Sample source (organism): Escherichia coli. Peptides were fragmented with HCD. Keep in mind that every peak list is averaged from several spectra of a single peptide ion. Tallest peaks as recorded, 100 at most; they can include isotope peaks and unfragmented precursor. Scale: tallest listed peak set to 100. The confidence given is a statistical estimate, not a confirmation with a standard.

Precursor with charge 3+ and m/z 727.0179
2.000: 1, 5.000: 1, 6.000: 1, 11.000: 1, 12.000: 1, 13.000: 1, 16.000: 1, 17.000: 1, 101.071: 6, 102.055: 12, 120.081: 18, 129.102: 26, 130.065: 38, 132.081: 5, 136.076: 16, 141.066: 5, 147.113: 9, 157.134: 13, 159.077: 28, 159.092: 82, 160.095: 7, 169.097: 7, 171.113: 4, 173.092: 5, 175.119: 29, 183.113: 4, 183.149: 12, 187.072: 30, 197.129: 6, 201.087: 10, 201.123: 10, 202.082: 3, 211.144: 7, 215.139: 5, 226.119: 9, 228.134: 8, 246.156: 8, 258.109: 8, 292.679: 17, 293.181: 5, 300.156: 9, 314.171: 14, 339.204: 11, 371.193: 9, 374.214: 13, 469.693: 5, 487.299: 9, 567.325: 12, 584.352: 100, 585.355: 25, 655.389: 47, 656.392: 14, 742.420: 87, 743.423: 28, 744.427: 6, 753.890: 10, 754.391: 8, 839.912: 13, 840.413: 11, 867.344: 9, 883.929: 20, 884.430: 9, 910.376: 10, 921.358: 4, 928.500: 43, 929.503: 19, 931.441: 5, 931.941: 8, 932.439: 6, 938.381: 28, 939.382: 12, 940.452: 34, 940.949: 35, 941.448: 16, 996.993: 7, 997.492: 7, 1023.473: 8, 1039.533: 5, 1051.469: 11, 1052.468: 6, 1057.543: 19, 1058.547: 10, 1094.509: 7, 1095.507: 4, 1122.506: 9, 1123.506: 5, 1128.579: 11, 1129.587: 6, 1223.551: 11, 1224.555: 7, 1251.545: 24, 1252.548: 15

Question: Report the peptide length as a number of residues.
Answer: Residues: 21.

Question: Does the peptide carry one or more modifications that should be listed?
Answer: Yes; a sodium ion in place of a proton on D7.

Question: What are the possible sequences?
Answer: DALNSGDTAALAEWSAPIQAR with a sodium ion in place of a proton (+21.982 Da) (unlocalised)
Posterior probability: 99%

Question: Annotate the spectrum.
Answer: 175.119 -> y1; 246.156 -> y2; 374.214 -> y3; 487.299 -> y4; 584.352 -> y5; 292.679 -> y5++; 655.389 -> y6; 742.420 -> y7; 928.500 -> y8; 1057.543 -> y9; 1128.579 -> y10; 839.912 -> y16++; 940.452 -> y18++; 996.993 -> y19++; 187.072 -> b2; 300.156 -> b3; 867.344 -> b9; 938.381 -> b10; 1051.469 -> b11; 1122.506 -> b12; 1251.545 -> b13; 567.325 -> y5-NH3; 1039.533 -> y9-H2O; 931.441 -> y18-H2O++; 931.941 -> y18-NH3++; 921.358 -> b10-NH3; 159.077 -> a2; 910.376 -> a10; 1023.473 -> a11; 1094.509 -> a12; 1223.551 -> a13; 169.097 -> internal-AP; 173.092 -> internal-TA; 183.149 -> internal-PI-CO; 201.087 -> internal-AE; 202.082 -> internal-NS; 211.144 -> internal-PI; 228.134 -> internal-LN; 314.171 -> internal-LAE; 339.204 -> internal-PIQ; 101.071 -> imm(Q); 102.055 -> imm(E); 159.092 -> imm(W); 160.095 -> imm(W) iso1; 293.181 -> y5++ iso1; 585.355 -> y5 iso1; 656.392 -> y6 iso1; 743.423 -> y7 iso1; 744.427 -> y7 iso2; 840.413 -> y16++ iso1; 929.503 -> y8 iso1; 932.439 -> y18-NH3++ iso1; 939.382 -> b10 iso1; 940.949 -> y18++ iso1; 941.448 -> y18++ iso2; 997.492 -> y19++ iso1; 1052.468 -> b11 iso1; 1058.547 -> y9 iso1; 1095.507 -> a12 iso1; 1123.506 -> b12 iso1; 1129.587 -> y10 iso1; 1224.555 -> a13 iso1; 1252.548 -> b13 iso1

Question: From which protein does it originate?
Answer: 5-methyltetrahydropteroyltriglutamate--homocysteine methyltransferase (metE, P25665), residues 361 to 381.

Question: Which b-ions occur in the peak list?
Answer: b2, b3, b9, b10, b11, b12 and b13.

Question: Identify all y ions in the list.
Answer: y1, y2, y3, y4, y5, y6, y7, y8, y9, y10, y16, y18 and y19.

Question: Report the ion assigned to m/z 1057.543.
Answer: The peak at m/z 1057.543 is y9: the last 9 residues (EWSAPIQAR), charge 1+.